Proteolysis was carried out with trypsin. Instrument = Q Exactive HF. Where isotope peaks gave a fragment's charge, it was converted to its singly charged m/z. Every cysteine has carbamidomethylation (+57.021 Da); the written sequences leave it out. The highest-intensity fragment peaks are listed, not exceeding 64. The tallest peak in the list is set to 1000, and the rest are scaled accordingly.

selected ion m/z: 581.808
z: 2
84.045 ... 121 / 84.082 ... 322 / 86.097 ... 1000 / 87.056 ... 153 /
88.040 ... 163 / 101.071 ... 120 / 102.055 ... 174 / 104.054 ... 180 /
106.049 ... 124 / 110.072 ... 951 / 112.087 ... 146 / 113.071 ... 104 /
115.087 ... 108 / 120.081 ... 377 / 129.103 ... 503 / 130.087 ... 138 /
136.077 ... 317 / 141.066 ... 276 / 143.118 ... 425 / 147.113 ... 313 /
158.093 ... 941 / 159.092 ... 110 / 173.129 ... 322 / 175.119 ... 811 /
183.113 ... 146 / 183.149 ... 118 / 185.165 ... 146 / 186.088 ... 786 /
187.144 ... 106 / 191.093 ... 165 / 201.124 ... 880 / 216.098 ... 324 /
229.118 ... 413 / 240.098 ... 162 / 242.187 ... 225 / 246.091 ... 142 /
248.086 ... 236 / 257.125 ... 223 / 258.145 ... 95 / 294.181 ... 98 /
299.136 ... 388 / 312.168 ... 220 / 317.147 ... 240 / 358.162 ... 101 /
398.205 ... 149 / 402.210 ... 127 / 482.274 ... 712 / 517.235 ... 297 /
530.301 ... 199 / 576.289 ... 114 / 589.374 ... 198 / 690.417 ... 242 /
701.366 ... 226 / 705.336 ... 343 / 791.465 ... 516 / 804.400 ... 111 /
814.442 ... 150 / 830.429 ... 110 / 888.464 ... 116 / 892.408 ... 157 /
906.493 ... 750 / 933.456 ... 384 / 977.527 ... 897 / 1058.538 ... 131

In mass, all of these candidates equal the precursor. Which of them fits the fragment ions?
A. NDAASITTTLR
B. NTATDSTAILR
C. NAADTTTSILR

Answer: C
Looking at matched b and y ions, we get 2 for A, 2 for B and 8 for C.

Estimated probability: 99%
Peak annotations: imm(L/I) (86.10) | a(1) (87.06) | imm(D) (88.04) | imm(R-NH3) (112.09) | a(2) (158.09) | y(1) (175.12) | b(2) (186.09) | b(3)-NH3 (240.10) | b(3) (257.13) | y(5) (589.37) | y(6) (690.42) | y(7) (791.47) | y(8) (906.49) | y(9) (977.53)